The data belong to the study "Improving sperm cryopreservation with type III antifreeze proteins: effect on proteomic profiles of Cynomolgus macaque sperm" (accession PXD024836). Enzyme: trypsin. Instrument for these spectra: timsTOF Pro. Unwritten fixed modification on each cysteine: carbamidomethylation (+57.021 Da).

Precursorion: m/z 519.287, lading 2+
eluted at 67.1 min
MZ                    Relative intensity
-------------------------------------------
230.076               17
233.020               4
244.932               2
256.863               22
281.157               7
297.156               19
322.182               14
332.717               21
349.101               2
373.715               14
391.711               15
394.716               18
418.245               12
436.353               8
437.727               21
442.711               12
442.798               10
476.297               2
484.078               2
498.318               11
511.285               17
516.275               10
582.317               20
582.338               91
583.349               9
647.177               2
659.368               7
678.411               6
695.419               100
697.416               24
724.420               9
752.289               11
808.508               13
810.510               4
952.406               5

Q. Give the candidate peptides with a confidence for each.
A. NDILFLFR
How sure: 0.98

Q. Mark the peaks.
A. 230.076 b2, 322.182 y2, 418.245 y3-NH3, 582.338 y4, 695.419 y5, 808.508 y6

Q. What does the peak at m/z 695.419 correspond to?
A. m/z 695.419 is labelled y5, which refers to the last 5 residues (LFLFR), charge 1+.

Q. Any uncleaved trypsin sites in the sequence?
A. Zero missed sites.

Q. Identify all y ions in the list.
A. y2, y4, y5 and y6.